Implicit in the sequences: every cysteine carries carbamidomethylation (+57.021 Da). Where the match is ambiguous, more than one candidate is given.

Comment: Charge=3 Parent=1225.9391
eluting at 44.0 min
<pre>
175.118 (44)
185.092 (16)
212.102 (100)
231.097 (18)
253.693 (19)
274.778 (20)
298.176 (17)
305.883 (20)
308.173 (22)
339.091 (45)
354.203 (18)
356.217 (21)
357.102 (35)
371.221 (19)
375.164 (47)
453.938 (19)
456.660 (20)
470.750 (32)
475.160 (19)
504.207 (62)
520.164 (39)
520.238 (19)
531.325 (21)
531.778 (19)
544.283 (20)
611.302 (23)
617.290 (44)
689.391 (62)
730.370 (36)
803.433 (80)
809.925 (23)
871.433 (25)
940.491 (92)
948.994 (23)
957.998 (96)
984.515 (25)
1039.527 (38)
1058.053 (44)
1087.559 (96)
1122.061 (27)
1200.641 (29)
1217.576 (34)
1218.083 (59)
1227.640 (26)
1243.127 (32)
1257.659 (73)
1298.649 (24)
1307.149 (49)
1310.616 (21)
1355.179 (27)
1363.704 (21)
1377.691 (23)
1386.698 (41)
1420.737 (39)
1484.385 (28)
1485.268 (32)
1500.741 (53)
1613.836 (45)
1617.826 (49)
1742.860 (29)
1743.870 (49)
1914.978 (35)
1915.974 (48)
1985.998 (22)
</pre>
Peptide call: ADFPNYEIIELEEKEIELNEGLFHNGTGSVIR
Confidence: 90%
Molecular formula: C164H251N41O55
Calculated monoisotopic mass: 3674.8104 Da
Precursor error: -4.1 ppm
Intensity explained: 48%
Backbone bonds with an ion: 14 of 31
Assignments:
<pre>
175.118 (44) "y1"
185.092 (16) "?"
212.102 (100) "?"
231.097 (18) "?"
253.693 (19) "?"
274.778 (20) "?"
298.176 (17) "?"
305.883 (20) "?"
308.173 (22) "y6-NH3^2"
339.091 (45) "?"
354.203 (18) "?"
356.217 (21) "int. EII"
357.102 (35) "?"
371.221 (19) "?"
375.164 (47) "int. PNY"
453.938 (19) "?"
456.660 (20) "?"
470.750 (32) "y9^2"
475.160 (19) "?"
504.207 (62) "int. PNYE"
520.164 (39) "?"
520.238 (19) "int. NYEI"
531.325 (21) "y5"
531.778 (19) "?"
544.283 (20) "y10^2"
611.302 (23) "?"
617.290 (44) "int. PNYEI"
689.391 (62) "y7"
730.370 (36) "int. PNYEII"
803.433 (80) "y8"
809.925 (23) "?"
871.433 (25) "?"
940.491 (92) "y9"
948.994 (23) "?"
957.998 (96) "?"
984.515 (25) "?"
1039.527 (38) "?"
1058.053 (44) "?"
1087.559 (96) "y10"
1122.061 (27) "?"
1200.641 (29) "y11"
1217.576 (34) "?"
1218.083 (59) "?"
1227.640 (26) "?"
1243.127 (32) "?"
1257.659 (73) "y12"
1298.649 (24) "y23-NH3^2"
1307.149 (49) "y23^2"
1310.616 (21) "?"
1355.179 (27) "y24-NH3^2"
1363.704 (21) "y24^2"
1377.691 (23) "?"
1386.698 (41) "y13"
1420.737 (39) "?"
1484.385 (28) "?"
1485.268 (32) "?"
1500.741 (53) "y14"
1613.836 (45) "y15"
1617.826 (49) "?"
1742.860 (29) "y16"
1743.870 (49) "y16 13C"
1914.978 (35) "?"
1915.974 (48) "?"
1985.998 (22) "?"
</pre>

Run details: The sample derives from Flavobacterium johnsoniae UW101. Sample conditions: strain: UW101; material: soluble fraction; extract: SDS-PAGE gel bands, trypsin digest. The protease here was trypsin. MS used: Orbitrap Fusion Lumos.